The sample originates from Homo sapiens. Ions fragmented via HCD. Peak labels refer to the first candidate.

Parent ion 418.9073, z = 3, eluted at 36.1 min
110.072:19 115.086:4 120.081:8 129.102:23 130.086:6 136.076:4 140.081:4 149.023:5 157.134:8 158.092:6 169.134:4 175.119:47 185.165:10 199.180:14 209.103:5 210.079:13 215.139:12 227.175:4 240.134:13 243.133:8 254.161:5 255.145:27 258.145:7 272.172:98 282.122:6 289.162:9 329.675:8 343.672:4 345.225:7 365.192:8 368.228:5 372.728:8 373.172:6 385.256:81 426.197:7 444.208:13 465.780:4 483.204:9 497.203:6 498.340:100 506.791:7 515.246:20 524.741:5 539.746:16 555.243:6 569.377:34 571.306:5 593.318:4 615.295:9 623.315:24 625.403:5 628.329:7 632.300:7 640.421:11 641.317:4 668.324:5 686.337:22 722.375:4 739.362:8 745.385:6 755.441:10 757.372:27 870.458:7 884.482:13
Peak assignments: 175.12 is y1 +R; 272.17 is y2 +P; 385.26 is y3 +L; 498.34 is y4 +L; 569.38 is y5 +A; 640.42 is y6 +A; 755.44 is y7 +D; 884.48 is y8 +E; 506.79 is y9²⁺ +K; 243.13 is b2 +LE; 615.30 is b5 +KED; 686.34 is b6 +A; 343.67 is b6²⁺; 757.37 is b7 +A; 870.46 is b8 +L; 158.09 is y1-NH3; 254.16 is y2-H2O; 255.15 is y2-NH3; 368.23 is y3-NH3; 668.32 is b6-H2O; 739.36 is b7-H2O; 215.14 is a2; 199.18 is internal LL-CO; 227.18 is internal LL; 240.13 is internal EK-H2O; 258.15 is internal EK; 373.17 is internal KED; 444.21 is internal KEDA
Proposed peptide: LEKEDAALLPR
Confidence: 0.99
Calculated mass: 1253.6980 Da | Mass error: +1.7 ppm | Matched intensity: 67% | Protein match: Killer cell lectin-like receptor subfamily G member 2 (KLRG2, A4D1S0) | Residues: 226-236 | Residues whose order the peaks leave open: L1-E2